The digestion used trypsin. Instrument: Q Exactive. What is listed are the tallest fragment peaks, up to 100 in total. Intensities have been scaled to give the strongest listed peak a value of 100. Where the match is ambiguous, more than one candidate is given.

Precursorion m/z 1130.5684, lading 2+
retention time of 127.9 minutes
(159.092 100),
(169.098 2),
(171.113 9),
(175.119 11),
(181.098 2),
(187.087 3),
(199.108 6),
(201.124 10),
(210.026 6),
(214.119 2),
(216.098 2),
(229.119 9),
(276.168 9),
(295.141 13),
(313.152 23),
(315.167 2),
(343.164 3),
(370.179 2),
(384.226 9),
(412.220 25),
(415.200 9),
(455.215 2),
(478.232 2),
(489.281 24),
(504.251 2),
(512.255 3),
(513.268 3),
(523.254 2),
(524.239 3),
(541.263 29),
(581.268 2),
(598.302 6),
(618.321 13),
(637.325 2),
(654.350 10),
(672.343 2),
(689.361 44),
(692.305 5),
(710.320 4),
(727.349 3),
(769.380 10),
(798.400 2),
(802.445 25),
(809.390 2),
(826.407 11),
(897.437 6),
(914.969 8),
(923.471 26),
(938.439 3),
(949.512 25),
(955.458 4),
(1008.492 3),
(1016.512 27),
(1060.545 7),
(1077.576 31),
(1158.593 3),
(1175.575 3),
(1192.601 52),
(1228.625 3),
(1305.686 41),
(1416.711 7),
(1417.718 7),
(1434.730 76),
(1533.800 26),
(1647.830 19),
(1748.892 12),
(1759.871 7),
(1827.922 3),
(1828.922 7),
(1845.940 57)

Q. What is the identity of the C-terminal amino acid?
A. R = arginine.

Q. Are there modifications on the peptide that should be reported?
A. No, nothing to report.

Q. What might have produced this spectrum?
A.
#1 DIWPTNVEIDQFIAENVTR - 0.99

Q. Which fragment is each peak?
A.
| m/z | ion |
|---|---|
| 175.119 | y1 |
| 276.168 | y2 |
| 489.281 | y4 |
| 618.321 | y5 |
| 689.361 | y6 |
| 802.445 | y7 |
| 949.512 | y8 |
| 1077.576 | y9 |
| 1192.601 | y10 |
| 1305.686 | y11 |
| 1434.730 | y12 |
| 1533.800 | y13 |
| 1647.830 | y14 |
| 1748.892 | y15 |
| 1845.940 | y16 |
| 923.471 | y16++ |
| 1016.512 | y17++ |
| 229.119 | b2 |
| 415.200 | b3 |
| 512.255 | b4 |
| 727.349 | b6 |
| 826.407 | b7 |
| 955.458 | b8 |
| 672.343 | y6-NH3 |
| 1060.545 | y9-NH3 |
| 1175.575 | y10-NH3 |
| 1416.711 | y12-H2O |
| 1417.718 | y12-NH3 |
| 1827.922 | y16-H2O |
| 1828.922 | y16-NH3 |
| 914.969 | y16-NH3++ |
| 710.320 | b6-NH3 |
| 809.390 | b7-NH3 |
| 938.439 | b8-NH3 |
| 201.124 | a2 |
| 171.113 | internal PT-CO |
| 181.098 | internal PT-H2O |
| 199.108 | internal PT |
| 214.119 | internal NV |
| 216.098 | internal TN |
| 295.141 | internal PTN-H2O |
| 313.152 | internal PTN |
| 315.167 | internal TNV |
| 343.164 | internal NVE |
| 412.220 | internal PTNV |
| 504.251 | internal IDQF |
| 541.263 | internal PTNVE |
| 654.350 | internal PTNVEI |
| 159.092 | imm. W |

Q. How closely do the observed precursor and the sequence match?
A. Calculation gives m/z 1130.5659, hence an error of +2.2 ppm.

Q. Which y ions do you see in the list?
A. y1, y2, y4, y5, y6, y7, y8, y9, y10, y11, y12, y13, y14, y15, y16 and y17.

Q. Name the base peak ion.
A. Peak m/z 159.092 -> imm. W: the immonium ion of tryptophan.